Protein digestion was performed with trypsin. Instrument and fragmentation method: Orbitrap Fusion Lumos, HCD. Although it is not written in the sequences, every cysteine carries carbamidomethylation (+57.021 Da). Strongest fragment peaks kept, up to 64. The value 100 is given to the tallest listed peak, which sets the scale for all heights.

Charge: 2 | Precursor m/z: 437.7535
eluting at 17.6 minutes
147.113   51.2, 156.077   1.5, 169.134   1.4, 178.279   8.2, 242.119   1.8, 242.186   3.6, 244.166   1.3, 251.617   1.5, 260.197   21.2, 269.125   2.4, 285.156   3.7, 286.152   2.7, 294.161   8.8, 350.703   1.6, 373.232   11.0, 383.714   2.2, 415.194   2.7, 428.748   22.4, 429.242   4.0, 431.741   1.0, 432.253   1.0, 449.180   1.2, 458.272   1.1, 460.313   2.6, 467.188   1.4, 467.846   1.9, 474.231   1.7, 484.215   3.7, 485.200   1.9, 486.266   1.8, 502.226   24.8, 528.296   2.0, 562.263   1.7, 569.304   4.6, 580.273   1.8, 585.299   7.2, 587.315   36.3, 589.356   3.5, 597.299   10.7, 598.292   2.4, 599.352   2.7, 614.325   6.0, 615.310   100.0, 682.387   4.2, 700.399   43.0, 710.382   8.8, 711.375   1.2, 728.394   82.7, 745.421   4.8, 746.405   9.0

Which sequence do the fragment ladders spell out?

With m/z 437.7535 and charge 2+, the precursor has a neutral mass of 873.492 Da.

y ions: C-terminus first, starting mass water plus a proton (19.018):
y1 147.113: +128.095 = K
y2 260.197: +113.084 = L/I
y4 460.313: +200.116 = a gap, perhaps L/I + S, or T + V
y5 589.356: +129.043 = E
The gap from the last y ion to the whole peptide (MH+) is 285.14, which corresponds to a gap, perhaps E + R, or V + W

From a start of one proton (1.007), the b ions read from the N-terminal end:
b2 286.152: +285.145 = a gap, perhaps E + R, or V + W
b3 415.194: +129.042 = E
b4 502.226: +87.032 = S
b5 615.310: +113.084 = L/I
b6 728.394: +113.084 = L/I
How far from the last b ion to MH+ minus water? 128.10 = K

Result: [285.145 Da]ESLLK, incomplete where a mass is shown. L stands for leucine or isoleucine, which have the same mass.

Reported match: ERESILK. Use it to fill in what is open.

285.145 = ER (calculated 285.144)
Its calculated mass is 873.492 Da, and the precursor gives 873.492.

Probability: 0.99
Peak identities:
147.113,y1
260.197,y2
460.313,y4
589.356,y5
373.232,y6^2
286.152,b2
415.194,b3
502.226,b4
251.617,b4^2
615.310,b5
728.394,b6
242.186,y2-18
269.125,b2-17
484.215,b4-18
485.200,b4-17
597.299,b5-18
710.382,b6-18
474.231,a4
587.315,a5
700.399,a6
428.748,precursor-18^2
429.242,precursor-17^2
486.266,RESI internal